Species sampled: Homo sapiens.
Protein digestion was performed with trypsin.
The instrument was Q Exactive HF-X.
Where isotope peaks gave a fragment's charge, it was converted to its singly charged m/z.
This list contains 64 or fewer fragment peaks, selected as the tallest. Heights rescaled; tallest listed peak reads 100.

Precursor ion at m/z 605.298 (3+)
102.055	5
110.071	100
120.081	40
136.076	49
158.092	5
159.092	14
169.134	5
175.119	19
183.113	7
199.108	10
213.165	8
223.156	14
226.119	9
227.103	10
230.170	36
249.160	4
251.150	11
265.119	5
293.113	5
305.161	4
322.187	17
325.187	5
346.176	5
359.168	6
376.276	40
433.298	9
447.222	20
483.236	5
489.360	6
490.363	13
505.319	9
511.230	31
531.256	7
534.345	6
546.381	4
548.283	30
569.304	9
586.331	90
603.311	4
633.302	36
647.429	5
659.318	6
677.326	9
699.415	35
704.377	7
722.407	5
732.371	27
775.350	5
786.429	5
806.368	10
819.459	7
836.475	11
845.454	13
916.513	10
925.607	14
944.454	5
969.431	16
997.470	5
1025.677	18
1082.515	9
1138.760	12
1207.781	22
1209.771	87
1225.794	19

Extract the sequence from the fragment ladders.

The precursor m/z of 605.298 at charge 3+ translates to a neutral mass of 1812.872 Da.

Here is the y series, read from the C-terminus and starting from water plus a proton (19.018):
y1 175.119: +156.101 = R
y2 322.187: +147.068 = F
y4 548.283: +226.096 = maybe E + P; order not shown
y5 677.326: +129.043 = E
y6 806.368: +129.042 = E
y7 969.431: +163.063 = Y
y8 1082.515: +113.084 = L/I
From the last y ion up to MH+: 731.36 = a gap that this step does not resolve

b ladder, starting at 1.007 for a proton, read from the N-terminus:
b2 447.222: +446.215 = maybe C(+57.02) + G, after taking off the terminal +229.16; order not shown
b3 633.302: +186.080 = W
b4 732.371: +99.069 = V
b5 845.454: +113.083 = L/I

That gives <446.215>WVLYEE<226.096>FR; these steps do not settle the rest. Leu and Ile weigh the same, so both are written L.

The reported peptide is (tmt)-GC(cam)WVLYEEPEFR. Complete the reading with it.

Gap 446.215 -> (tmt)-GC(cam) (446.215)
Gap 226.096 -> PE (226.095)
Its calculated mass is 1812.871 Da, and the precursor gives 1812.872.

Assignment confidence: 0.99
Assignments: imm. E (102.055) | imm. F (120.081) | imm. Y (136.076) | y1-NH3 (158.092) | imm. W (159.092) | y1 (175.119) | y3 2+ (226.119) | tag ion (230.170) | y2-NH3 (305.161) | y2 (322.187) | b2 (447.222) | y4-NH3 (531.256) | y4 (548.283) | b3 (633.302) | y5-H2O (659.318) | y5 (677.326) | a4 (704.377) | b4 (732.371) | y6 (806.368) | b5 (845.454) | y7 (969.431) | y8 (1082.515)